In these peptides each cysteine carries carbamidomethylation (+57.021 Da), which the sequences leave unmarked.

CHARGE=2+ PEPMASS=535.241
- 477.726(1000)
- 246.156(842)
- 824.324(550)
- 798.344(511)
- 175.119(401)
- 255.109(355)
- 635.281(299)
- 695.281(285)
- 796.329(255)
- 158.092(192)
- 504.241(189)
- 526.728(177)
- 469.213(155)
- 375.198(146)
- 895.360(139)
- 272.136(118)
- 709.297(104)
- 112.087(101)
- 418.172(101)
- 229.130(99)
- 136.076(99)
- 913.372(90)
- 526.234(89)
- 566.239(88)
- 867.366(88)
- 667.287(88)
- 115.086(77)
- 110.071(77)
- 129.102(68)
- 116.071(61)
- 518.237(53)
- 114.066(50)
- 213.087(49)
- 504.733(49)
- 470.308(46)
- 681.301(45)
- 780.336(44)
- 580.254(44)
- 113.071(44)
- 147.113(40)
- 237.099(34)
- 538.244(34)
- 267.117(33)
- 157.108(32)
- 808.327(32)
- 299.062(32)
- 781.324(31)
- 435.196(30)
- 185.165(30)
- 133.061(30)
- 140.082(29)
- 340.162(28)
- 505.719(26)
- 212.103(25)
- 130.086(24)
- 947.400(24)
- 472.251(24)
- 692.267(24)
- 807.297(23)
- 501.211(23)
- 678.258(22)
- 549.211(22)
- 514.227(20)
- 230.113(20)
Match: DRYMEEAR (secure, 99%)
Intensity explained: 84%
Bond coverage: 7 of 7
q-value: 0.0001
Taxon: Dehalobacter restrictus
Stretches of unproven order: none
Fragment matches: R-NH3 immonium = 112.087; Y immonium = 136.076; y1-H2O = 157.108; y1-NH3 = 158.092; y1 = 175.119; y2-NH3 = 229.130; y2 = 246.156; b2-NH3 = 255.109; b2 = 272.136; y3 = 375.198; b3-NH3 = 418.172; b3 = 435.196; y7-NH3++ = 469.213; y7++ = 477.726; y4 = 504.241; parent-H2O++ = 526.234; parent-NH3++ = 526.728; a4 = 538.244; b4-NH3 = 549.211; b4 = 566.239; int. RYME = 580.254; y5 = 635.281; a5 = 667.287; b5-NH3 = 678.258; b5 = 695.281; y6-H2O = 780.336; y6-NH3 = 781.324; a6 = 796.329; y6 = 798.344; b6-NH3 = 807.297; b6 = 824.324; a7 = 867.366; b7 = 895.360

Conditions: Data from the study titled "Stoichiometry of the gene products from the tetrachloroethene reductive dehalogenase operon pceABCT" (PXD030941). The sample under study is from Dehalobacter restrictus. Digest: trypsin. Mass spectrometer: Orbitrap Exploris 480. Fragmentation method: HCD.